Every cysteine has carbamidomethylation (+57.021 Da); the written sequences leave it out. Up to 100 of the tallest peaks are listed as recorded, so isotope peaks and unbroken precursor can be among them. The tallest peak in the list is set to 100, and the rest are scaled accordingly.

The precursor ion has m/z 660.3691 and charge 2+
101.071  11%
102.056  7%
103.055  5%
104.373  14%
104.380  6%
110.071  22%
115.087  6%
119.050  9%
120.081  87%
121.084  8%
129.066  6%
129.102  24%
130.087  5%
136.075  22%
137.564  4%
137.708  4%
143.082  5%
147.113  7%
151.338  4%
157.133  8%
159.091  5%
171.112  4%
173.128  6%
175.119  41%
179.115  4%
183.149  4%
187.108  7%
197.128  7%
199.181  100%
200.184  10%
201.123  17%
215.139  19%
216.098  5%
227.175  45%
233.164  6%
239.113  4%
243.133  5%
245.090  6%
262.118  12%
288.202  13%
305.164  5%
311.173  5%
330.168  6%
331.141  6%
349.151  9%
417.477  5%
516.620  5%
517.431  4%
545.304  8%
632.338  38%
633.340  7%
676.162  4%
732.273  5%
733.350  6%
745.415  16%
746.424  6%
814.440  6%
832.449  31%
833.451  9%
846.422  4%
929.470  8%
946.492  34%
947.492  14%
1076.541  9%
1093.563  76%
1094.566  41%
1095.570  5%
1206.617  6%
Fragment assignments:
  175.119 y1 +R
  545.304 y4 +QLE
  632.338 y5 +S
  745.415 y6 +L
  832.449 y7 +S
  946.492 y8 +N
  1093.563 y9 +F
  227.175 b2 +II
  814.440 y7-H2O
  929.470 y8-NH3
  1076.541 y9-NH3
  199.181 a2
  173.128 int. SL-CO
  201.123 int. SL
  215.139 int. LE-CO
  216.098 int. SQ
  243.133 int. LE
  262.118 int. FN
  331.141 int. FNS-H2O
  349.151 int. FNS
  101.071 imm Q
  102.056 imm E
  120.081 imm F
  121.084 imm F iso1
  200.184 a2 iso1
  633.340 y5 iso1
  746.424 y6 iso1
  833.451 y7 iso1
  947.492 y8 iso1
  1094.566 y9 iso1
  1095.570 y9 iso2
Shortlist:
1. IIFNSLSQLER (0.99)
PTMs: none | Formula: C59H98N16O18 | Monoisotopic mass: 1318.7245 Da | Precursor mass error: -0.6 ppm | Explained intensity: 72% | Neutral mass: 1318.724 Da | Residues whose order the peaks leave open: Q8-E10

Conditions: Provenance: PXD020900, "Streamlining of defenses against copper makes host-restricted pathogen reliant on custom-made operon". Species sampled: Bordetella bronchiseptica. Digestion protease: trypsin. These spectra were measured on Q Exactive.